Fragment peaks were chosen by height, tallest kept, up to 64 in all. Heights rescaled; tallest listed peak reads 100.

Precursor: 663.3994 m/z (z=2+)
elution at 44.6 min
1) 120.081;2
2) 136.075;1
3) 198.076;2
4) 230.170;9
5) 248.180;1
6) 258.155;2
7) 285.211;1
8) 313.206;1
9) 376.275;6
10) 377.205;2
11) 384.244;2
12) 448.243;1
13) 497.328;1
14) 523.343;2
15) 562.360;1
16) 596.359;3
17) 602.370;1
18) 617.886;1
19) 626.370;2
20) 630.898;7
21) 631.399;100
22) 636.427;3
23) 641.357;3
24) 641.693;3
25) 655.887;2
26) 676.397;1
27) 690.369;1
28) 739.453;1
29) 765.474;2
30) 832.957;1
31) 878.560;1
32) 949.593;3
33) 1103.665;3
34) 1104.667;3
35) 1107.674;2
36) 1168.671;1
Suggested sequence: [TMT6plex]-M[Oxidation]ALELFK[TMT6plex]
Match probability: 0.90
Close rivals: nothing close
Modifications: a TMT 6/10/11-plex tag on the N-terminus, oxidation on M1 and a TMT 6/10/11-plex tag on K7
Formula: C56[13C]8H106N10[15N]2O15S
Precursor mass error: +0.9 ppm
Share of listed intensity explained: 77%
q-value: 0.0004
From protein: DNA-directed RNA polymerase subunit beta' (rpoC, A0A6P1ZI03)
Position in protein: 378-384
Precursor neutral mass: 1324.784 Da
Ions assigned: y1 +K[TMT6plex] at 376.275, y2 +F at 523.343, y3 +L at 636.427, y4 +E at 765.474, y5 +L at 878.560, y6 +A at 949.593, b1 +[TMT6plex]-M[Oxidation] at 377.205, b2 +A at 448.243, b4 +LE at 690.369, b2-CH4SO at 384.244, b3-CH4SO at 497.328, b4-CH4SO at 626.370, b5-CH4SO at 739.453, prec-CH4SO++ at 631.399, imm. F at 120.081, whole tag at 230.170

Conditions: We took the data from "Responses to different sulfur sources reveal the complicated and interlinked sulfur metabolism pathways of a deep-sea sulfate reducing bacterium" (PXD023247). The sample derives from Oceanidesulfovibrio marinus. Experimental condition: run type: fraction series; strain: CS1; material: cells. Protease used: trypsin. Fragmentation was carried out by HCD, with Q Exactive Plus as the instrument.